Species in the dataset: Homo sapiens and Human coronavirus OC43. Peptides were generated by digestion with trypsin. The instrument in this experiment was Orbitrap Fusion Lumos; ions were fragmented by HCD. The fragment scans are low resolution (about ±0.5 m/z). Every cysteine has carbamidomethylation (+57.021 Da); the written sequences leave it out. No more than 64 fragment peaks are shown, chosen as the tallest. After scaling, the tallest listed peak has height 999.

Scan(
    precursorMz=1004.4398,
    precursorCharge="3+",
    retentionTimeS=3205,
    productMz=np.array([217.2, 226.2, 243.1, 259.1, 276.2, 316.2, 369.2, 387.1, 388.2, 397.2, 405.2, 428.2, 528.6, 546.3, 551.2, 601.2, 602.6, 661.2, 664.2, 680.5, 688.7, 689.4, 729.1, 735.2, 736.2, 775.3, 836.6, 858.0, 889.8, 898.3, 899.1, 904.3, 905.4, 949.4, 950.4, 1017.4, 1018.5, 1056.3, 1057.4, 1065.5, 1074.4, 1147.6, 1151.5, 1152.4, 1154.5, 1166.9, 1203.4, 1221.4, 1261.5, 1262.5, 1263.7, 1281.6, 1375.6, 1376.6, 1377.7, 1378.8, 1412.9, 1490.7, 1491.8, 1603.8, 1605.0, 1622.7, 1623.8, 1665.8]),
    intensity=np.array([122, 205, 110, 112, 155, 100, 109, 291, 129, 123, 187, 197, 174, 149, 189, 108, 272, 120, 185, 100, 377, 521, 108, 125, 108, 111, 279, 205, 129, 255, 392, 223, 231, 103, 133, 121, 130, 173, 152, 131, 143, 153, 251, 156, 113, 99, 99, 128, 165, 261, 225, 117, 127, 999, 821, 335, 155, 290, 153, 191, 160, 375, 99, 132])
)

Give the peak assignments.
{"y4": 551.2, "y5 +L": 664.2, "y6 +A": 735.2, "y7 +T": 836.6, "y8 +L": 949.4, "y10 +SD": 1151.5, "y12 +PQ": 1376.6, "y12++": 688.7, "b2 +NQ": 243.1, "b6": 601.2, "b7 +Q": 729.1, "b10 +EES": 1074.4, "b11 +F": 1221.4, "y2-NH3": 259.1, "y11-H2O": 1261.5, "y11-NH3": 1262.5, "b10-H2O": 1056.3, "b11-H2O": 1203.4, "y2 or y4++": 276.2, "y10 isotope": 1152.4, "y12 isotope": 1377.7}

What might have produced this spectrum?
NQDAGDQEESFVSEVPQSDLTALCDEK [firm]

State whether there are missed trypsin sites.
There are none.

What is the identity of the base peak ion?
At m/z 1376.6 the ion is y12, which denotes the last 12 residues (PQSDLTALCDEK), charge 1+.

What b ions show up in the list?
b2, b6, b7, b10 and b11.

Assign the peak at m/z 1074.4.
m/z 1074.4 = b10; the first 10 residues (NQDAGDQEES), charge 1+.